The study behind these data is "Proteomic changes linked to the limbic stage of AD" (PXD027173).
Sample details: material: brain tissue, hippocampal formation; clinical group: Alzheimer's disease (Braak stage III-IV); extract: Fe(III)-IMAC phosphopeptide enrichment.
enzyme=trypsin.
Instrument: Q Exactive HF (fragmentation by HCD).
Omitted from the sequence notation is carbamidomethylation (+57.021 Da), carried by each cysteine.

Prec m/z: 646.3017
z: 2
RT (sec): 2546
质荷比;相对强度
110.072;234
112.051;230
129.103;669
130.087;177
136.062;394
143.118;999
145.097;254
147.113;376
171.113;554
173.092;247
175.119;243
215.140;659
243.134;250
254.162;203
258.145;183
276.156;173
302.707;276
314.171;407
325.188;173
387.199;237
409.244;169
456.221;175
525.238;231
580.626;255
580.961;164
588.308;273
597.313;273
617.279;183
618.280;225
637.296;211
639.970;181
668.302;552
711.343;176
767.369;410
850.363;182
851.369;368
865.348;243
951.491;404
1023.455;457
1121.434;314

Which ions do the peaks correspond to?
147.113 -> y1 +K | 276.156 -> y2 +E | 865.348 -> y7 | 525.238 -> y9(2+) +AI | 243.134 -> b2 +EI | 314.171 -> b3 +A | 129.103 -> y1-H2O | 130.087 -> y1-NH3 | 258.145 -> y2-H2O | 668.302 -> y6-H3PO4 | 767.369 -> y7-H3PO4 | 951.491 -> y9-H3PO4 | 409.244 -> b4-H2O | 215.140 -> a2 | 597.313 -> precursor-H3PO4(2+) | 637.296 -> precursor-H2O(2+) | 110.072 -> H immonium

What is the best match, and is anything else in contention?
- EIAIVHS(+79.97)DAEK [0.99]

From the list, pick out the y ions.
y1, y2, y7 and y9.

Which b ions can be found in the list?
b2 and b3.